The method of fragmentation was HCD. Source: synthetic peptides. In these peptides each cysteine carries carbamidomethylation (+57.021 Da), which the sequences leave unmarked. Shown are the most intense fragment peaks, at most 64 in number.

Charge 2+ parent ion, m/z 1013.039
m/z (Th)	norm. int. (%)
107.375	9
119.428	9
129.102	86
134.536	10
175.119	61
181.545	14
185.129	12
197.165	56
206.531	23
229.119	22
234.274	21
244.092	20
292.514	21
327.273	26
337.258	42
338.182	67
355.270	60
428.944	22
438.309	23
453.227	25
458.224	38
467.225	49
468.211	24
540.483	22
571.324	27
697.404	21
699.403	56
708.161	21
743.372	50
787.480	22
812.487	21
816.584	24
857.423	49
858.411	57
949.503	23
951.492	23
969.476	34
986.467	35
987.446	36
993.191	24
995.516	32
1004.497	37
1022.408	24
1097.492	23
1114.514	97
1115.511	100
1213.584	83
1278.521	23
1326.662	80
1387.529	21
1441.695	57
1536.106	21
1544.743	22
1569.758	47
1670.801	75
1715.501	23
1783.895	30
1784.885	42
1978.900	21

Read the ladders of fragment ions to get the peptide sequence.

The precursor ion at m/z 1013.039 carries charge 2+, so its neutral mass is 2024.063 Da.

y ladder from the C-terminus, baseline water + proton = 19.018:
y1 175.119: +156.101 = R
y2 338.182: +163.063 = Y
y3 467.225: +129.043 = E
y5 743.372: +276.147 = a gap that could be L/I + Y
y6 857.423: +114.051 = N
y7 986.467: +129.044 = E
y8 1114.514: +128.047 = Q
y9 1213.584: +99.070 = V
y10 1326.662: +113.078 = L/I
y11 1441.695: +115.033 = D
y12 1569.758: +128.063 = Q
y13 1670.801: +101.043 = T
y14 1783.895: +113.094 = L/I
Interval from the last y ion to the full peptide (MH+): 241.18 = a gap that could be K + L/I

b series (read from the N-terminus; start 1.007, a proton):
b? 355.270: +354.263 = an unread stretch
b? 699.403: +344.133 = an unread stretch
b? 812.487: +113.084 = L/I

The steps fix (241.18 Da)LTQDLVQEN(276.147 Da)EYR, where a mass stands for residues that they leave open. I and L are not distinguished.

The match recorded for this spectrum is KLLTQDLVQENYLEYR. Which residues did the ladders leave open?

- KL: calculated 241.179, observed 241.18
- YL: calculated 276.147, observed 276.147
The whole peptide comes to 2024.058 Da, against 2024.063 measured.

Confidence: confident, 99%
Marked peaks: y(1) +R = 175.119, y(2) +Y = 338.182, y(3) +E = 467.225, y(5) +YL = 743.372, y(6) +N = 857.423, y(7) +E = 986.467, y(8) +Q = 1114.514, y(9) +V = 1213.584, y(10) +L = 1326.662, y(11) +D = 1441.695, y(12) +Q = 1569.758, y(13) +T = 1670.801, y(14) +L = 1783.895, b(3) +KLL = 355.270, b(6) +TQD = 699.403, b(7) +L = 812.487, y(8)-NH3 = 1097.492, b(3)-H2O = 337.258, b(4)-H2O = 438.309, a(3) = 327.273, internal DL = 229.119, internal QD = 244.092, internal LTQD = 458.224, y(8) M+1 = 1115.511, y(14) M+1 = 1784.885